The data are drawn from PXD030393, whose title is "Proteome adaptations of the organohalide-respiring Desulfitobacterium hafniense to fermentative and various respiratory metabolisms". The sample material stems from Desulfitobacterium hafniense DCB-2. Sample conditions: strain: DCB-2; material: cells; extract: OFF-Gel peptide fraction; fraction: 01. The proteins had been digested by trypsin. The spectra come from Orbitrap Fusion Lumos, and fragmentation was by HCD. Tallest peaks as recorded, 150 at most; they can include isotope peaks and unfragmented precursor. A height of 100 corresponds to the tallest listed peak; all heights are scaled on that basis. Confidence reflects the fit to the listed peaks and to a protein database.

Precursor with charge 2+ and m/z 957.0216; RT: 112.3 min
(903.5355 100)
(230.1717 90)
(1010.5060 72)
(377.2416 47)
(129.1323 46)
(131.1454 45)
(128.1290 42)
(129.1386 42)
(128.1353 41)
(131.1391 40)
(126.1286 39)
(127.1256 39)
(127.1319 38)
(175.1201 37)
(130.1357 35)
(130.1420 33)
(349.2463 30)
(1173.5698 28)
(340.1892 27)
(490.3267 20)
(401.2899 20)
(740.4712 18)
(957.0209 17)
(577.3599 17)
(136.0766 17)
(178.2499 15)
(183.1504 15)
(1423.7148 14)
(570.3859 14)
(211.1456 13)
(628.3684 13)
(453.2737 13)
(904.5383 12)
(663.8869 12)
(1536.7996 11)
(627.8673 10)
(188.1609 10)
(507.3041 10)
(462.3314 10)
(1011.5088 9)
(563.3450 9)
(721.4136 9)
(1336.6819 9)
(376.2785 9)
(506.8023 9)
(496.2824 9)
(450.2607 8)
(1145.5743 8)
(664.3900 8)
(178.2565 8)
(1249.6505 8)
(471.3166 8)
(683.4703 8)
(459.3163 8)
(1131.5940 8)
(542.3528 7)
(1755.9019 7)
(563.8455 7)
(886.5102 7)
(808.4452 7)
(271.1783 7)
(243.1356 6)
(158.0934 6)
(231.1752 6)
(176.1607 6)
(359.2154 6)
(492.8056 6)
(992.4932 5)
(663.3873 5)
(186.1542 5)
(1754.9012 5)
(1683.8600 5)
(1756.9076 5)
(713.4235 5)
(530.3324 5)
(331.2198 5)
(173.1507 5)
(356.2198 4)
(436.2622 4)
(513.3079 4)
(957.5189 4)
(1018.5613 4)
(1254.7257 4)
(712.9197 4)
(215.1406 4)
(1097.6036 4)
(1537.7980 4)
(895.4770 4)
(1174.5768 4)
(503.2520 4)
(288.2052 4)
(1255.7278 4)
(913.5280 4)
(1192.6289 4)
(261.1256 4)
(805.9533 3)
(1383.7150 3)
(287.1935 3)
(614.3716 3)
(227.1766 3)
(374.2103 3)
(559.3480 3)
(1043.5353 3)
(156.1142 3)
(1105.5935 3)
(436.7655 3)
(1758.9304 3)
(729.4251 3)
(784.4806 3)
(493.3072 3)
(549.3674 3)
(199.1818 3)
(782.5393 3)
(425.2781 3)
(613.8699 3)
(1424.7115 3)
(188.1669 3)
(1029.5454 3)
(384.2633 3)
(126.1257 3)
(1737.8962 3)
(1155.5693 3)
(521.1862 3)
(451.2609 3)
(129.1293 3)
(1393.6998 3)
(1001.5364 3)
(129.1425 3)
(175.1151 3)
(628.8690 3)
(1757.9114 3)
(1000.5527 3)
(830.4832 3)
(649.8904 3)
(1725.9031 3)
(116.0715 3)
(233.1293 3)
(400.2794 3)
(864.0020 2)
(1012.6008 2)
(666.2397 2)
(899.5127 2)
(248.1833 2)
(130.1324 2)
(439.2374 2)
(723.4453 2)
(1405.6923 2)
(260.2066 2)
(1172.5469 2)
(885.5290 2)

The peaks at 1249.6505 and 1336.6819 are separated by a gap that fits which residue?
Observed difference: 87.0314. Matching residue: serine (S). Residue mass: 87.0320.

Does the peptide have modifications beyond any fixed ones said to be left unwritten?
Yes, it is modified: a TMT 6/10/11-plex tag on the N-terminus.

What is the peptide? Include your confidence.
(+229.16)-FLSSGSSDYPIELLR
How sure: 99%

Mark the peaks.
reporter ion	126.13
reporter ion	126.13
reporter ion	127.13
reporter ion	127.13
reporter ion	128.13
reporter ion	128.14
reporter ion	129.13
reporter ion	129.13
reporter ion	129.14
reporter ion	129.14
reporter ion	130.13
reporter ion	130.14
reporter ion	130.14
reporter ion	131.14
reporter ion	131.15
immonium Y	136.08
y1-NH3	158.09
y1	175.12
PI-CO internal	183.15
LL-CO internal	199.18
PI internal	211.15
IE-CO internal	215.14
LL internal	227.18
whole tag	230.17
whole tag M+1	231.18
YP-CO internal	233.13
IE internal	243.14
YP internal	261.13
y2-NH3	271.18
y2	288.21
PIE internal	340.19
a1	349.25
IEL internal	356.22
YPI internal	374.21
b1	377.24
y3-NH3	384.26
y3	401.29
PIEL internal	453.27
a2	462.33
b2	490.33
YPIE internal	503.25
y4-NH3	513.31
y4	530.33
a3	549.37
b3-H2O	559.35
b3	577.36
b5	721.41
y6-NH3	723.45
y6	740.47
b6	808.45
y7-H2O	885.53
y7-NH3	886.51
b7	895.48
y7	903.54
y7 M+1	904.54
parent++	957.02
parent++ M+1	957.52
b8-H2O	992.49
y8-H2O	1000.55
y8-NH3	1001.54
b8	1010.51
b8 M+1	1011.51
y8	1018.56
y9	1105.59
a9	1145.57
b9-H2O	1155.57
b9	1173.57
b9 M+1	1174.58
y10	1192.63
y11	1249.65
y12	1336.68
b11	1383.72
y13-H2O	1405.69
y13	1423.71
y13 M+1	1424.71
y14	1536.80
y14 M+1	1537.80
Likely interfering peptide: (+229.16)-GIAVIVPEWDVEK(+229.16), charge 2, m/z 957.07; its peaks: y1 376.28, b2 400.28, b3 471.32, b4 570.39, b5 683.47, b6 782.54, y7 1131.59